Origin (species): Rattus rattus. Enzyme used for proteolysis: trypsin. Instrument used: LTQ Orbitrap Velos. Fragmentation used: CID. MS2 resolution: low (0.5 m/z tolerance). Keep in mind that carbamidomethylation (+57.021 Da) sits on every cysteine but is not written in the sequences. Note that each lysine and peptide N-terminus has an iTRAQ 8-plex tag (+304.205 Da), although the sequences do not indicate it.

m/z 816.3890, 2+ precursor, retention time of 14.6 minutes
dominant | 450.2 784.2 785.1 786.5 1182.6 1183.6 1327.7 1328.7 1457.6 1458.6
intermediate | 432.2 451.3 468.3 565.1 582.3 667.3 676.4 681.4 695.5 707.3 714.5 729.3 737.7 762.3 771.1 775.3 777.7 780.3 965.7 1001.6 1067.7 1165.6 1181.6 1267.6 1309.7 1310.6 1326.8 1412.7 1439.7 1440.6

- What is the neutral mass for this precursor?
  The value is 1630.763 Da, the product of (m/z − 1.00728) and 2.

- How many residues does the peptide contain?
  The peptide has 10 residues.

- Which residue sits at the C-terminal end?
  Arginine, symbol R.

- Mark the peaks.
  y3 450.2 | y4 565.1 | b1 468.3 | b2 582.3 | b3 695.5 | b6 1067.7 | b7 1182.6 | b9 1457.6 | y3-H2O 432.2 | b7-NH3 1165.6 | b9-H2O 1439.7 | a3 667.3 | y3 isotope 451.3 | b7 isotope 1183.6 | b9 isotope 1458.6

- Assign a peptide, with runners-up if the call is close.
  1. YNISREDCDR (confidence 0.99)